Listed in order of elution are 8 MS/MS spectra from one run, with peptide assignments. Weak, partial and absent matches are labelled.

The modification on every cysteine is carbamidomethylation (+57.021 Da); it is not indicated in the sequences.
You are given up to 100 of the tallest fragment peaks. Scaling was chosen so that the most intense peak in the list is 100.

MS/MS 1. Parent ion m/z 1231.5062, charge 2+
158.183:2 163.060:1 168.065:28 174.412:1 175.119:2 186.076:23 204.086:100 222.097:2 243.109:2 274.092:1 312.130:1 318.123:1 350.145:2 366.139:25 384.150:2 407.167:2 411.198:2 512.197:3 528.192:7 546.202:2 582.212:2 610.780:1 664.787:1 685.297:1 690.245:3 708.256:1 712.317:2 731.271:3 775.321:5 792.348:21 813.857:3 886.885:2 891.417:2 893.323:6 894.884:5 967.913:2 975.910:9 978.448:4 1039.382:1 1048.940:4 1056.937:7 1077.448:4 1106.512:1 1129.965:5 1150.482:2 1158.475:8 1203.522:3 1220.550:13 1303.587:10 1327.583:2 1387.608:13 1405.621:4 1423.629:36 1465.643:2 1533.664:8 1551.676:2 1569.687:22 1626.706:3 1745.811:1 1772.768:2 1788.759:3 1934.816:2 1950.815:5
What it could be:
  N(+1241.45)QSVPLSCCR (90%)
Modifications: an N-glycan of composition HexNAc3Hex3Fuc1 on N1; Intensity explained: 77%; Order taken from the database: P5-L6, S7-C9
Matched peaks:
175.119	y1
582.212	y4
792.348	y6
891.417	y7
978.448	y8
1106.512	y9
243.109	b2
318.123	y2-17
775.321	y6-17
312.130	b3-18
411.198	b4-18
168.065	oxonium HexNAc-2H2O
186.076	oxonium HexNAc-H2O
204.086	oxonium HexNAc
366.139	oxonium HexHexNAc
512.197	oxonium HexHexNAcFuc
528.192	oxonium Hex2HexNAc
610.780	Y0^2
712.317	Y1^2
813.857	Y2^2
886.885	Y2+Fuc^2
894.884	Y3^2
975.910	Y4^2
1056.937	Y5^2
1220.550	Y0
1423.629	Y1
1569.687	Y1+Fuc
1626.706	Y2
1772.768	Y2+Fuc
1788.759	Y3
1950.815	Y4

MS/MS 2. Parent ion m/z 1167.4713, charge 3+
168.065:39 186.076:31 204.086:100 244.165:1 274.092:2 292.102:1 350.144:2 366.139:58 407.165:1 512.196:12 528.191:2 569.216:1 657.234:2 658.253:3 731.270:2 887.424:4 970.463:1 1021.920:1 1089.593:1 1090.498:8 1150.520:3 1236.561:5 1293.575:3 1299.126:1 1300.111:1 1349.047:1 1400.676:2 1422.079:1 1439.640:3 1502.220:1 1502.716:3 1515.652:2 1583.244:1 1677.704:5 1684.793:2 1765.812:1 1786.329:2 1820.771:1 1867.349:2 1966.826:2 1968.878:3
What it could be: no confident match

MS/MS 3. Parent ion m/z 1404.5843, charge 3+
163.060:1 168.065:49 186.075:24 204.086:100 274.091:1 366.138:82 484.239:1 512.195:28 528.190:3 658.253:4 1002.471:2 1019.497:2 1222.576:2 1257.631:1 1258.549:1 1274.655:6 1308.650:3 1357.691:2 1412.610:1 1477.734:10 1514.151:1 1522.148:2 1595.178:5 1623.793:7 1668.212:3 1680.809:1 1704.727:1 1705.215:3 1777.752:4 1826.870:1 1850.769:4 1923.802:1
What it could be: unassigned

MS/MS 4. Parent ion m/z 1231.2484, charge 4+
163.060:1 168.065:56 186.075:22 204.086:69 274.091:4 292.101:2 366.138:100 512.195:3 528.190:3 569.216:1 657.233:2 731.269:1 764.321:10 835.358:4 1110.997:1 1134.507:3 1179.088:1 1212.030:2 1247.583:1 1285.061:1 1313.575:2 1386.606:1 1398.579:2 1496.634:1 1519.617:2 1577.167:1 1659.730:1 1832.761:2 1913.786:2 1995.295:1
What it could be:
  GDHNDSYALLGELAPCGSTDK with an N-glycan of about 2702 Da, composition not settled (90%)
Matched peaks:
764.321	y7
835.358	y8
1134.507	y11
1247.583	y12
292.101	b3-18
168.065	oxonium HexNAc-2H2O
186.075	oxonium HexNAc-H2O
204.086	oxonium HexNAc
366.138	oxonium HexHexNAc
512.195	oxonium HexHexNAcFuc
528.190	oxonium Hex2HexNAc
1212.030	Y1^2
1285.061	Y1+Fuc^2
1313.575	Y2^2
1386.606	Y2+Fuc^2

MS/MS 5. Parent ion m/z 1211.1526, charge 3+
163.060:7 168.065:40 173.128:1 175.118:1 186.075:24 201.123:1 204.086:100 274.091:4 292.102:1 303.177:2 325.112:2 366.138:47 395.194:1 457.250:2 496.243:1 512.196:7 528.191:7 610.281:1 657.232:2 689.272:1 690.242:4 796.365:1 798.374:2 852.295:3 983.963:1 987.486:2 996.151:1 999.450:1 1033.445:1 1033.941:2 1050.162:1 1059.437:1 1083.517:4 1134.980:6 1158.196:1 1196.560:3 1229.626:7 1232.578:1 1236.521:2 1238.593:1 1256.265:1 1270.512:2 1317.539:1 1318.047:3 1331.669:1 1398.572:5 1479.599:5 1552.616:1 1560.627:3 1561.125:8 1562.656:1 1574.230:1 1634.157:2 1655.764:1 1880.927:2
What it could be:
  DYGSQEDFTQVWNTTM(+15.99)K plus an N-glycan near 1566 Da; its composition is open (90%)
Matched peaks:
395.194	y3
496.243	y4
610.281	y5
796.365	y6
1270.512	b11
1552.616	b13-18
168.065	oxonium HexNAc-2H2O
186.075	oxonium HexNAc-H2O
204.086	oxonium HexNAc
366.138	oxonium HexHexNAc
512.196	oxonium HexHexNAcFuc
528.191	oxonium Hex2HexNAc
1033.445	Y0^2
1134.980	Y1^2
1236.521	Y2^2
1317.539	Y3^2
1398.572	Y4^2
1479.599	Y5^2
1033.941	Y0^2 iso1
1318.047	Y3^2 iso1

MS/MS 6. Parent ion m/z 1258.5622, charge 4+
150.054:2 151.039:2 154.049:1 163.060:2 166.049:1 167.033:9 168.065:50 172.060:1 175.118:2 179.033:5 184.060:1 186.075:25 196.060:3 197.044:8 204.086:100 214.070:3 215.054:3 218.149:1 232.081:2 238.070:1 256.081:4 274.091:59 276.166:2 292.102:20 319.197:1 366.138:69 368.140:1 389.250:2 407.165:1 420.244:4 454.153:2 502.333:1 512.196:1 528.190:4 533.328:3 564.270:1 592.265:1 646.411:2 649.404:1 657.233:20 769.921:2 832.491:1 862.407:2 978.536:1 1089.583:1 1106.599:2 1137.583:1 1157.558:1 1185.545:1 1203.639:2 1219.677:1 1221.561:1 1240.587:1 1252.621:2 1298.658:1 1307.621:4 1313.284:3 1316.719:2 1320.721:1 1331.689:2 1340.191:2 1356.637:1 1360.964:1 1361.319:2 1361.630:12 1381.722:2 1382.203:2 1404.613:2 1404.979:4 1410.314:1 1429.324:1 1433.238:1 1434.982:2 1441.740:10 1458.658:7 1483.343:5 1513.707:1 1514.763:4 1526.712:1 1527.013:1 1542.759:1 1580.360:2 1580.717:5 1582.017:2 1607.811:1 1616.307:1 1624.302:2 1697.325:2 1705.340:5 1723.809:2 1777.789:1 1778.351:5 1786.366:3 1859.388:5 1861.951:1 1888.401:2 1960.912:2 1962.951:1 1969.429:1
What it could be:
  MVSHHN(+2350.83)LTTGATLINEQWLLTTAK via the M+1 peak (90%)
Modifications: an N-glycan of composition HexNAc4Hex5Fuc1NeuAc2 on N6; Intensity explained: 70%; Order taken from the database: M1-H5, N6-L13, E16-Q17, A23-K24
Matched peaks:
218.149	y2
319.197	y3
420.244	y4
533.328	y5
646.411	y6
832.491	y7
1089.583	y9
1203.639	y10
1316.719	y11
592.265	b5
978.536	y18-18^2
564.270	a5
168.065	oxonium HexNAc-2H2O
186.075	oxonium HexNAc-H2O
204.086	oxonium HexNAc
274.091	oxonium NeuAc-H2O
292.102	oxonium NeuAc
366.138	oxonium HexHexNAc
512.196	oxonium HexHexNAcFuc
528.190	oxonium Hex2HexNAc
657.233	oxonium HexHexNAcNeuAc
1340.191	Y0^2
1441.740	Y1^2
1514.763	Y1+Fuc^2
1616.307	Y2+Fuc^2
1624.302	Y3^2
1705.340	Y4^2
1786.366	Y5^2

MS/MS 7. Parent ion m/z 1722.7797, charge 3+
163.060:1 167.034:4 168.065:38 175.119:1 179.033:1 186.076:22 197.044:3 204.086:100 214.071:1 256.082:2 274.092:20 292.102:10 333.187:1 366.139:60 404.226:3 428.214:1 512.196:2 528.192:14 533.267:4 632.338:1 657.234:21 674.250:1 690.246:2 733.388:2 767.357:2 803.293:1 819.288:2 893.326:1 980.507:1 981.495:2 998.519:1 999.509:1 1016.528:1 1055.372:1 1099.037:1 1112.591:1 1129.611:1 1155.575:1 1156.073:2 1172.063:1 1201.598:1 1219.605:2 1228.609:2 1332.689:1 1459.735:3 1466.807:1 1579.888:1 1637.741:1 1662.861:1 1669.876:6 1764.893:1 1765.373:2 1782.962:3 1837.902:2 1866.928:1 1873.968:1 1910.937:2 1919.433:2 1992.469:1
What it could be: no reliable match

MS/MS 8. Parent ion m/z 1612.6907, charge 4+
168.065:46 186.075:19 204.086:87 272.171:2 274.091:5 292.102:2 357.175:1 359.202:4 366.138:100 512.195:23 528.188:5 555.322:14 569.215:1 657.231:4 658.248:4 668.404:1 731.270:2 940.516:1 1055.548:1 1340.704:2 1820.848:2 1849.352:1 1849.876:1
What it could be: unidentified

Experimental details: Enzyme: trypsin. Which fragmentation method? HCD.